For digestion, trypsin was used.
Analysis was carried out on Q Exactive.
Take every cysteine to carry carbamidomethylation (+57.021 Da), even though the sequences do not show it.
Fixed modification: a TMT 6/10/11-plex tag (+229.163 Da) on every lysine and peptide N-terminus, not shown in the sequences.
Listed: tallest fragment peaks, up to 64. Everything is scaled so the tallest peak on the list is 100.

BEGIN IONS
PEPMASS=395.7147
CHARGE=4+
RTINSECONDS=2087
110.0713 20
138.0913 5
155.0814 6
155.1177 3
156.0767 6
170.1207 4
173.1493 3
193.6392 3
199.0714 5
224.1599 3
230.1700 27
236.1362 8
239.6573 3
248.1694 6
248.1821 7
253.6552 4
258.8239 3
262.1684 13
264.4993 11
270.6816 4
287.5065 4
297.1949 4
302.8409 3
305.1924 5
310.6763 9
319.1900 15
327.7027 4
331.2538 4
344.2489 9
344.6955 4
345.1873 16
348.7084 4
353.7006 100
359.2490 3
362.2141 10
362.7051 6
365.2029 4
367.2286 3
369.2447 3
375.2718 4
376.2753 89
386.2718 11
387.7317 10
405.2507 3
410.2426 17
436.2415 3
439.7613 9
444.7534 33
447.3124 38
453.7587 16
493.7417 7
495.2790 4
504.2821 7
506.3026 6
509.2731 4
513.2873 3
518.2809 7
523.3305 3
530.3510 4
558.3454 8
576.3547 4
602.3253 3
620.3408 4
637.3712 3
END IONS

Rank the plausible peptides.
RHNS(ph)ISEAK
Certainty: 0.95

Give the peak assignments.
ion	m/z
y1	376.28
y2	447.31
y2++	224.16
y3	576.35
b1	386.27
b1++	193.64
b2	523.33
b2++	262.17
b3	637.37
b3++	319.19
y1-NH3	359.25
y3-H2O	558.35
b2-NH3	506.30
b2-NH3++	253.66
b3-NH3	620.34
b3-NH3++	310.68
b4-H3PO4++	353.70
b5-H3PO4++	410.24
b6-H3PO4++	453.76
b6-H2O++	493.74
b7-H3PO4++	518.28
imm. H	110.07
cleaved tag	230.17

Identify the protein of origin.
1-phosphatidylinositol 4,5-bisphosphate phosphodiesterase beta-3 (PLCB3, Q01970), residues 1102 to 1110.